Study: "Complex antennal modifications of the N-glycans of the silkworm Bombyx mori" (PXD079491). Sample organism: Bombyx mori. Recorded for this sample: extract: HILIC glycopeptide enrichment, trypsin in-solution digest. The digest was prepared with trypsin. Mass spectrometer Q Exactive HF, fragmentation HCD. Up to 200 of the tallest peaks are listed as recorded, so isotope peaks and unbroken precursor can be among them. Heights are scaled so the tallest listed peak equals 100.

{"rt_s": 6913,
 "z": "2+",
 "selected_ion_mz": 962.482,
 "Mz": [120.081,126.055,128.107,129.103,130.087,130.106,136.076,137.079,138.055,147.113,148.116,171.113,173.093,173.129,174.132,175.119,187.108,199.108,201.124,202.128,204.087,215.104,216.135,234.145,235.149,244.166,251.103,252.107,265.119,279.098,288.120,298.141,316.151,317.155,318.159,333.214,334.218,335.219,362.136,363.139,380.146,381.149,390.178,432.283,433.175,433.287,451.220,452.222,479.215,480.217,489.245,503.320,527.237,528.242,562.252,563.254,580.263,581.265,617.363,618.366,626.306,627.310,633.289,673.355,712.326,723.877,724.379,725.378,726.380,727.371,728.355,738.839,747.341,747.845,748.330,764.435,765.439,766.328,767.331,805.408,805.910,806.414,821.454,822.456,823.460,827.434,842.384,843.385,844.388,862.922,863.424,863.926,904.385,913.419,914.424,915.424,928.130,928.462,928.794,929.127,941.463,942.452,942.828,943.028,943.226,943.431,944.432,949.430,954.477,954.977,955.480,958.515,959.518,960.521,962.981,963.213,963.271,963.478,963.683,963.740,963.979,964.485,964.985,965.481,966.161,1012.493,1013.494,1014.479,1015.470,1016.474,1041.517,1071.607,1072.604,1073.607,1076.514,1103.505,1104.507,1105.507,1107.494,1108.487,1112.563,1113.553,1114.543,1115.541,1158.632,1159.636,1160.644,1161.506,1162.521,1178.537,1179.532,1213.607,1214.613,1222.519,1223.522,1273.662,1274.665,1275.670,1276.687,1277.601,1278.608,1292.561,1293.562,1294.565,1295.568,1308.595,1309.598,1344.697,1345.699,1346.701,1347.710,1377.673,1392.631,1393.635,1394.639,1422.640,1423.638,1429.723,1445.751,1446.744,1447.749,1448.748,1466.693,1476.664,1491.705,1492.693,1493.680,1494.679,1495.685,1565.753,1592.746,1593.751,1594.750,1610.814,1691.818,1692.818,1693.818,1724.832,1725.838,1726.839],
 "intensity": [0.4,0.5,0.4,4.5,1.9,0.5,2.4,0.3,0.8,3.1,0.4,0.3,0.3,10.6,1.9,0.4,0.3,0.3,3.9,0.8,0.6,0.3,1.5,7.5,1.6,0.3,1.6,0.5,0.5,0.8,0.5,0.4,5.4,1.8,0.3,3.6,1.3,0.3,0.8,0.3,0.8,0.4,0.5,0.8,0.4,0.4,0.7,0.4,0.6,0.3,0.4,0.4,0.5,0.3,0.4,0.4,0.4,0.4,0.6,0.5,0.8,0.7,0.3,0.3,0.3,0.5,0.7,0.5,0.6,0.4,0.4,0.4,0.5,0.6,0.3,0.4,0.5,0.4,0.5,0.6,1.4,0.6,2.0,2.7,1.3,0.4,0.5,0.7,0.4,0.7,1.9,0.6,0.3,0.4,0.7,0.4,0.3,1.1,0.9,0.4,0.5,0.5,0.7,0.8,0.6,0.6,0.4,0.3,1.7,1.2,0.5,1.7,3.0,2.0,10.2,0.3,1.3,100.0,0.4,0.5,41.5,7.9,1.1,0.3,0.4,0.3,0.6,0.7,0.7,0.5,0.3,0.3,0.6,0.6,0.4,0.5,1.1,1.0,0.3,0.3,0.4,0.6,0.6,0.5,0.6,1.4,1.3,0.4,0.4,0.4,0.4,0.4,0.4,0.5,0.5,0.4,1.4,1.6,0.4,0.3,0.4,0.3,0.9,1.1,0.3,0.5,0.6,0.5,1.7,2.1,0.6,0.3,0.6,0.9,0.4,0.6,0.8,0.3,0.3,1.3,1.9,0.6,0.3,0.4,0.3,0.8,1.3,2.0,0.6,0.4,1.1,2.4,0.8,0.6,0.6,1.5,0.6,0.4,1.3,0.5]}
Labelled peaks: 147.113 [y1] | 234.145 [y2] | 333.214 [y3] | 432.283 [y4] | 503.320 [y5] | 617.363 [y6] | 764.435 [y7] | 821.454 [y8] | 958.515 [y9] | 1071.607 [y10] | 1158.632 [y11] | 1273.662 [y12] | 1344.697 [y13] | 1445.751 [y14] | 201.124 [b2] | 316.151 [b3] | 479.215 [b4] | 580.263 [b5] | 766.328 [b7] | 1103.505 [b10] | 129.103 [y1-H2O] | 130.087 [y1-NH3] | 216.135 [y2-H2O] | 298.141 [b3-H2O] | 562.252 [b5-H2O] | 633.289 [b6-H2O] | 173.129 [a2] | 451.220 [a4] | 171.113 [AV internal] | 173.093 [TA internal] | 187.108 [VS internal] | 215.104 [VD internal] | 251.103 [DY-CO internal] | 265.119 [YT internal] | 279.098 [DY internal] | 288.120 [TAD internal] | 362.136 [DYT-H2O internal] | 380.146 [DYT internal] | 390.178 [GFNA internal] | 120.081 [imm F] | 136.076 [imm Y] | 130.106 [y1-H2O iso1] | 137.079 [imm Y iso1] | 148.116 [y1 iso1] | 174.132 [a2 iso1] | 202.128 [b2 iso1] | 235.149 [y2 iso1] | 252.107 [DY-CO internal iso1] | 317.155 [b3 iso1] | 318.159 [b3 iso2] | 334.218 [y3 iso1] | 335.219 [y3 iso2] | 363.139 [DYT-H2O internal iso1] | 381.149 [DYT internal iso1] | 433.287 [y4 iso1] | 452.222 [a4 iso1] | 480.217 [b4 iso1] | 618.366 [y6 iso1]
Top candidate: TVDYTADSLHGFNAVVSK, probability 99%
Formula: C85H130N22O29
Bonds covered: 16 of 17
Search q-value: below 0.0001
Protein: Putative cuticle protein (BmorCPR127, C0H6W9)
Stretches of unproven order: T1-V2